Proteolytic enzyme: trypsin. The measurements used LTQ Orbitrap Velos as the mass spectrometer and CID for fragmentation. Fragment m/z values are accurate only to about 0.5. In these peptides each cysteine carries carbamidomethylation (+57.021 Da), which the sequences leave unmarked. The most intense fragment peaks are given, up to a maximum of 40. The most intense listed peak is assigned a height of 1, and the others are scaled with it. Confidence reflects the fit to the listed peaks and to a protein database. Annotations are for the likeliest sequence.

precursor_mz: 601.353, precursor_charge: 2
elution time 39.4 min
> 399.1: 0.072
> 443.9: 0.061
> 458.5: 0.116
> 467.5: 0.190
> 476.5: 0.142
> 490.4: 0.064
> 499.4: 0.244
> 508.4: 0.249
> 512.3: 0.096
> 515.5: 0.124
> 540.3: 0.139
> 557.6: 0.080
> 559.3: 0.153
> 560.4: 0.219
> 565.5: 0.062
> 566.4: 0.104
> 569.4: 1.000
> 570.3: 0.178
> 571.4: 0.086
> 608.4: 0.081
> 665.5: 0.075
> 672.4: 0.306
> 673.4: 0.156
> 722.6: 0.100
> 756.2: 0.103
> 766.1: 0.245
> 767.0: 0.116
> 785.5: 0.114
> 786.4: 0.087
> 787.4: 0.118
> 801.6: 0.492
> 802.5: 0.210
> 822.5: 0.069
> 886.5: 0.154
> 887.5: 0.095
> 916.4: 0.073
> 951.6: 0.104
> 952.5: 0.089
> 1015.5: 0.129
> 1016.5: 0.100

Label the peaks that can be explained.
540.3: y(4)
672.4: y(5)
785.5: y(6)
886.5: y(7)
443.9: y(7)(2+)
1015.5: y(8)
508.4: y(8)(2+)
399.1: b(4)-H2O
512.3: b(5)-H2O
673.4: y(5) 13C
887.5: y(7) 13C
1016.5: y(8) 13C

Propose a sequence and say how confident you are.
SVETLK(+4)EM(ox)IK(+4) (secure, 99%)

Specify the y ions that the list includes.
y4, y5, y6, y7 and y8.

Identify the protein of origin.
Pyruvate kinase PKM (PKM, P14618), residues 57 to 66.

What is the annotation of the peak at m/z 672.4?
m/z 672.4, ion y(5), the last 5 residues (KEMIK), charge 1+.

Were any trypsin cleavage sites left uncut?
None were missed.